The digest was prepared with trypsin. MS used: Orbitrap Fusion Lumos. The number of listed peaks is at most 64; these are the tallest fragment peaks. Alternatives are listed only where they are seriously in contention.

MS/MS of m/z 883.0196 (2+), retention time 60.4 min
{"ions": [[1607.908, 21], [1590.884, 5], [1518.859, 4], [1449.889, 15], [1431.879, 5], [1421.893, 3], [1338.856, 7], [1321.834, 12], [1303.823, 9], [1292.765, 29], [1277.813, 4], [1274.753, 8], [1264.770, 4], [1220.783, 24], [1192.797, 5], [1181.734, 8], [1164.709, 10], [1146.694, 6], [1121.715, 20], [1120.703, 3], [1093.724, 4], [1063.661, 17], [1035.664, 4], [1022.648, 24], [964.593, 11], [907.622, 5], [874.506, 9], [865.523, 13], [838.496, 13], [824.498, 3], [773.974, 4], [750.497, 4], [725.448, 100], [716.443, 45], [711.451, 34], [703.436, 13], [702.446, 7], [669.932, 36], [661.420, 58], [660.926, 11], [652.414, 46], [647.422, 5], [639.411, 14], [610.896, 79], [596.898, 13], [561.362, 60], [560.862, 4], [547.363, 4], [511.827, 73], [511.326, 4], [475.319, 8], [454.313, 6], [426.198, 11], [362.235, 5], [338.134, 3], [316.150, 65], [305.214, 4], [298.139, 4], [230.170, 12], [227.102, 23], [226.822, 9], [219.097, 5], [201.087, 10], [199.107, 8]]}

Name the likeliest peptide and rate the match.
(tmtpro)-GIK(tmtpro)DVVTQPQ(deam)A - very high

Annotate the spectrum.
199.11: int PQ(deam)-CO | 201.09: y(2)-H2O | 219.10: y(2) | 227.10: int PQ(deam) | 298.14: y(3)-H2O | 305.21: cleaved tag | 316.15: y(3) | 362.24: b(1) | 426.20: y(4)-H2O | 475.32: b(2) | 561.36: b(5)++ | 610.90: b(6)++ | 652.41: b(7)-H2O++ | 661.42: b(7)++ | 716.44: b(8)-H2O++ | 725.45: b(8)++ | 773.97: b(9)++ | 838.50: b(10)++ | 874.51: prec-NH3++ | 907.62: b(3) | 1022.65: b(4) | 1093.72: a(5) | 1121.72: b(5) | 1192.80: a(6) | 1220.78: b(6) | 1303.82: b(7)-H2O | 1321.83: b(7) | 1421.89: a(8) | 1431.88: b(8)-H2O | 1449.89: b(8)

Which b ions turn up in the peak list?
b1, b2, b3, b4, b5, b6, b7, b8, b9 and b10.